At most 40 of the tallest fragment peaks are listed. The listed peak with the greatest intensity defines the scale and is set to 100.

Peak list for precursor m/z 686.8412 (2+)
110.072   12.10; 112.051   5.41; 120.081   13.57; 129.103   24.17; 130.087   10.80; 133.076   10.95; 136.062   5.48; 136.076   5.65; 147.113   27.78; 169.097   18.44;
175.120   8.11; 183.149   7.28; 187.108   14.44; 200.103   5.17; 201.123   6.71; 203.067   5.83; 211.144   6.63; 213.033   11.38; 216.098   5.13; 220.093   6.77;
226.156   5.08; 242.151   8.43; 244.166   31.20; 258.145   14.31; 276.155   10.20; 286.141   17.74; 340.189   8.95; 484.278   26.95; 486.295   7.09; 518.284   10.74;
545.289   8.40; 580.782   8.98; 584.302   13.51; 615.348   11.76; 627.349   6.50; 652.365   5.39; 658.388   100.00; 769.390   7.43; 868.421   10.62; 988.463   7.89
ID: DGLVPRDDVK(+58.01)SN [40%]; other [60%]
Neutral mass: 1371.668 Da
Peak assignments:
220.093,y2
988.463,y8
286.141,b3
868.421,b8
203.067,y2-NH3
258.145,a3

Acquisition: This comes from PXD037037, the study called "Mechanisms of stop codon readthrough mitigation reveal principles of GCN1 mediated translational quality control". Species in the dataset: Caenorhabditis elegans and Homo sapiens. Cleavage enzyme: trypsin. Mass spectrometer: Q Exactive HF. Fragmentation method: HCD.